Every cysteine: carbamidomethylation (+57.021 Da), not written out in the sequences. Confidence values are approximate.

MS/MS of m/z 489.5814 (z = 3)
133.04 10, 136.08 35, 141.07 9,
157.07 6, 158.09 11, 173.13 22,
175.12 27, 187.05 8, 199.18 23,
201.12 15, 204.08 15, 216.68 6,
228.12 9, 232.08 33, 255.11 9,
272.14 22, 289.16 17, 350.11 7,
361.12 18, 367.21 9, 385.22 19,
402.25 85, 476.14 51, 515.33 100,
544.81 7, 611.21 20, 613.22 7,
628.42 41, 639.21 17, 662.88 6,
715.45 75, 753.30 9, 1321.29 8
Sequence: CAEDYLSLILNR (almost certain)
Chemical formula: C63H103N17O21S
Measured neutral mass: 1465.722 Da
Order taken from the database: C1-A2
Peak assignments: 133.04 [a1], 136.08 [Imm-Y], 158.09 [y1-NH3], 173.13 [internal-LS-CO], 175.12 [y1], 201.12 [internal-LS], 204.08 [a2], 232.08 [b2], 272.14 [y2-NH3], 289.16 [y2], 361.12 [b3], 385.22 [y3-NH3], 402.25 [y3], 476.14 [b4], 515.33 [y4], 544.81 [y9-H2O++], 611.21 [a5], 628.42 [y5], 639.21 [b5], 715.45 [y6]

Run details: Proteins were proteolysed with trypsin. Analysis was carried out on Q Exactive.